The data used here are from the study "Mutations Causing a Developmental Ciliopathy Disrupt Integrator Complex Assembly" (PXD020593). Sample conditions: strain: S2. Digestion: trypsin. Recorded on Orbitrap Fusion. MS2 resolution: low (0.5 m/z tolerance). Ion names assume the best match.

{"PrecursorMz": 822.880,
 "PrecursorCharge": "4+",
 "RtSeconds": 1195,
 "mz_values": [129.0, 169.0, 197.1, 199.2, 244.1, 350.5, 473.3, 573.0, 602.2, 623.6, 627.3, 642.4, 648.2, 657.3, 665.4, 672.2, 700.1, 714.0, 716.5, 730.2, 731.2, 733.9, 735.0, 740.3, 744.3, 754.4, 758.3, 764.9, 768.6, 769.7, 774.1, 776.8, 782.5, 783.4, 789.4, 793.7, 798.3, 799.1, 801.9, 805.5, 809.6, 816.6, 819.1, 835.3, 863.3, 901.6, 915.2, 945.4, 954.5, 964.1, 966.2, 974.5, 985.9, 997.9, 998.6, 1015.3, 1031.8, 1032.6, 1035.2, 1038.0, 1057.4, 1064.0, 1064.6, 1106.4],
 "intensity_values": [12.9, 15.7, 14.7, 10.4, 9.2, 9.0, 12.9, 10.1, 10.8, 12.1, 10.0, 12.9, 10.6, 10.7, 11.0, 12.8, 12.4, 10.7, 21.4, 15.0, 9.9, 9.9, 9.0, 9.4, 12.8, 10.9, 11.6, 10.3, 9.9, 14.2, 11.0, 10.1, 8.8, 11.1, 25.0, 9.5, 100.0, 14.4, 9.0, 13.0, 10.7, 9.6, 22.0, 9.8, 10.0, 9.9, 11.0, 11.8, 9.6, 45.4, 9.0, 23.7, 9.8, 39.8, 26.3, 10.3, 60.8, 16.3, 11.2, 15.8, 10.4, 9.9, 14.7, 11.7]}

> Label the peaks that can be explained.
473.3,y4+
602.2,y5+
1106.4,y9+
1038.0,y17++
945.4,y24+++
964.1,y25+++
997.9,y26+++
1031.8,y27+++
197.1,b2+
642.4,b7+
672.2,b13++
901.6,b17++
966.2,b18++

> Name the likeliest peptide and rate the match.
1. VPTTGGETMLNLKSEKDEHDDEMEELGQR (confidence 0.99)